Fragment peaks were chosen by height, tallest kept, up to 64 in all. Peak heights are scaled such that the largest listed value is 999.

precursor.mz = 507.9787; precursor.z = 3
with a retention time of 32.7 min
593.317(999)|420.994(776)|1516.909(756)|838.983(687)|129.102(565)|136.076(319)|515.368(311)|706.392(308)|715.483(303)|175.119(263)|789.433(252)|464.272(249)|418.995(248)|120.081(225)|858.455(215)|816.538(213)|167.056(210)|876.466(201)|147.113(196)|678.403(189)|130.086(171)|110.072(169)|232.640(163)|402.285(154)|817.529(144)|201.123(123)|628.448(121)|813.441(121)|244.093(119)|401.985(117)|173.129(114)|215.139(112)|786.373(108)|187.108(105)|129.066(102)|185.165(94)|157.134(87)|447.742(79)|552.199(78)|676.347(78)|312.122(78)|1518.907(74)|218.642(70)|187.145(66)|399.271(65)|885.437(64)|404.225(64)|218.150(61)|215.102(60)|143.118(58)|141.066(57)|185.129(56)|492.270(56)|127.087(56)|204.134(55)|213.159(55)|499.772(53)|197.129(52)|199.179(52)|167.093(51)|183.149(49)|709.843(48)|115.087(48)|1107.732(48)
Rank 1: RIH[Carbamidomethyl]ELTSLIVKR
Estimated confidence: 0.55
Alternative assignments: [Carbamidomethyl]-RIHELTSLIVKR - 0.15
Annotation, taking the likeliest candidate:
| m/z | ion |
|---|---|
| 175.119 | y1 |
| 402.285 | y3 |
| 515.368 | y4 |
| 628.448 | y5 |
| 715.483 | y6 |
| 816.538 | y7 |
| 464.272 | b3 |
| 232.640 | b3²⁺ |
| 593.317 | b4 |
| 706.392 | b5 |
| 404.225 | b6²⁺ |
| 447.742 | b7²⁺ |
| 127.087 | b2-NH3²⁺ |
| 789.433 | b6-H2O |
| 876.466 | b7-H2O |
| 678.403 | a5 |
| 110.072 | immonium H |

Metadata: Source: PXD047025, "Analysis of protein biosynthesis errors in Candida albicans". Material from Candida albicans was analysed. Experimental condition: strain: T0; genotype: wild type; material: cells; medium: YPD; time: exponential phase (OD 1.0-1.5). Digestion protease: trypsin. Spectrometer: Q Exactive.